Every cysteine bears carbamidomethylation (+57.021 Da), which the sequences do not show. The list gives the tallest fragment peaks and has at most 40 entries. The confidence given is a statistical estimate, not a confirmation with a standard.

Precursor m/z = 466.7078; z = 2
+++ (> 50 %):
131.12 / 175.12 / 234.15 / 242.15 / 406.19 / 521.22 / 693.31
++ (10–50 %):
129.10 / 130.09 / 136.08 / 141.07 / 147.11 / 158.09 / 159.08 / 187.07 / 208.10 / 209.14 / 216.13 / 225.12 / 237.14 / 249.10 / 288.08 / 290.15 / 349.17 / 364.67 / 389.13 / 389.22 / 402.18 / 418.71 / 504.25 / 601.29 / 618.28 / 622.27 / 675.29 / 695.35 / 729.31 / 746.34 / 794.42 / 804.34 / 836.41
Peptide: ADQNDVDR - 99%
PTMs: none | Elemental formula: C35H57N13O17 | Calculated monoisotopic mass: 931.3995 Da | Share of listed intensity explained: 27% | Measured neutral mass: 931.401 Da
Assigned peaks: 175.12 is y1, 290.15 is y2, 389.22 is y3, 504.25 is y4, 618.28 is y5, 746.34 is y6, 187.07 is b2, 158.09 is y1-NH3, 729.31 is y6-NH3, 364.67 is y6-H2O^2+, 159.08 is a2

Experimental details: The sample was sourced from Moorella thermoacetica ATCC 39073. Sample conditions: strain: ATCC 39073. The enzyme used for digestion was trypsin. How were the spectra acquired? On Orbitrap Fusion Lumos, using HCD.